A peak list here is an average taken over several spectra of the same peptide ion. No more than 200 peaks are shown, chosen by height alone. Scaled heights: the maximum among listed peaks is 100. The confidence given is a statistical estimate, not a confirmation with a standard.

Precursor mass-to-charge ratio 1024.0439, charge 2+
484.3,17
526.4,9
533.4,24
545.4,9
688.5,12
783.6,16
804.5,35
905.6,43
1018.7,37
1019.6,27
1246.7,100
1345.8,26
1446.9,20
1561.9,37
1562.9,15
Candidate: VISSVDTVVELTSLAEEQK
Estimated confidence: 90%
Formula: C88H151N21O34 | Calculated monoisotopic mass: 2046.0732 Da | Share of listed intensity explained: 89% | Backbone bonds with an ion: 8 of 18 | Residues the ladder does not order: V1-V5, V9-E10, S13-A15, E16-K19
Interpreted peaks: y4 at 533.4, b8-H2O at 783.6, y7 at 804.5, y8 at 905.6, y9 at 1018.7, y9+i at 1019.6, y11 at 1246.7, y12 at 1345.8, y13 at 1446.9, y14 at 1561.9, y14+i at 1562.9

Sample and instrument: Sample origin: Zea mays. Fragmentation was done with HCD. The fragment scans are low resolution (about ±0.5 m/z).